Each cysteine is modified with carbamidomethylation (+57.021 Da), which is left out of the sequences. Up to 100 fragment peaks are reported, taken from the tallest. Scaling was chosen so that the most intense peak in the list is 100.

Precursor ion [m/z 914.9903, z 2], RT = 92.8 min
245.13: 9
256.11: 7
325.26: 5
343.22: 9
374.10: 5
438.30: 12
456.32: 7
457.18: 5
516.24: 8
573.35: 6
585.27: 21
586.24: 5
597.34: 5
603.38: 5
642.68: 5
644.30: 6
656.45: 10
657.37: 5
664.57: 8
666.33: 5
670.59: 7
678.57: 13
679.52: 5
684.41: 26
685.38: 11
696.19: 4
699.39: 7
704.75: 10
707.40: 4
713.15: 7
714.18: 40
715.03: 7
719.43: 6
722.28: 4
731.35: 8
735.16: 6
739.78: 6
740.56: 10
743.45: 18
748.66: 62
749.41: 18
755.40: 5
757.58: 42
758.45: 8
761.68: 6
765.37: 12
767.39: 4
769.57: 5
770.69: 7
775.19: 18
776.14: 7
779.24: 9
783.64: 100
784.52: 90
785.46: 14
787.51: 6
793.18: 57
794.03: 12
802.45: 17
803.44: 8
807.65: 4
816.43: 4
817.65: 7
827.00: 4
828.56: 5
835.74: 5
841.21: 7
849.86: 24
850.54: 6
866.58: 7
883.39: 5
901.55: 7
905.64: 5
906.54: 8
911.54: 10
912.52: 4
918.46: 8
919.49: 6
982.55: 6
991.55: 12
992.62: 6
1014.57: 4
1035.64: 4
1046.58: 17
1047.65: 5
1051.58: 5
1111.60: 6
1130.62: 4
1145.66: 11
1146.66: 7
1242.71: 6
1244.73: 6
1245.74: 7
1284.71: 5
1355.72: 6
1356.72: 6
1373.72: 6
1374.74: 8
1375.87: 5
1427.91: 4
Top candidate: SPASIEVVKPM(+15.99)EAASAIL 98%
Calculated mass: 1827.9652 Da; Bond coverage: 11 of 17; Protein: Guanine nucleotide-binding protein-like 3 (GNL3, Q9BVP2); Residues: 324-341; Species: Homo sapiens; Measured neutral mass: 1827.966 Da; Specificity: one end was not made by the enzyme
Fragment matches: {"y2": 245.13, "y9": 918.46, "y10": 1046.58, "y11": 1145.66, "y11++": 573.35, "y12": 1244.73, "y13": 1373.72, "b3": 256.11, "b4": 343.22, "b6": 585.27, "b7": 684.41, "b8": 783.64, "b9": 911.54, "b12": 1284.71, "b14++": 714.18, "b15++": 757.58, "b16++": 793.18, "y13-NH3": 1356.72, "b4-H2O": 325.26, "b5-H2O": 438.30, "b7-H2O": 666.33, "b8-H2O": 765.37, "b10-NH3": 991.55, "a8": 755.40, "a7 or y7-H2O": 656.45, "b13++ or y13-H2O++": 678.57, "b6 iso1": 586.24, "b7 iso1": 685.38, "b9 iso1": 912.52, "y9 iso1": 919.49, "b10-NH3 iso1": 992.62, "y10 iso1": 1047.65, "y11 iso1": 1146.66}

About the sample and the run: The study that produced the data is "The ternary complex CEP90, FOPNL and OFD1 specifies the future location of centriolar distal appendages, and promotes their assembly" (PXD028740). Sampled organism(s): Homo sapiens. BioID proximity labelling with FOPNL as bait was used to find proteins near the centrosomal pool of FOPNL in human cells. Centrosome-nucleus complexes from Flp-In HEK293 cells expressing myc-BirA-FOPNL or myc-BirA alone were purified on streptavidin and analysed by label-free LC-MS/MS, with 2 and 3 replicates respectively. Experimental condition: strain: HEK293 Flp-In T-REx; material: centrosome-nucleus complexes; extract: streptavidin pull-down (BioID). Digested with trypsin. These are CID spectra acquired on Orbitrap Fusion. Expect fragment mass errors of up to 0.5 m/z.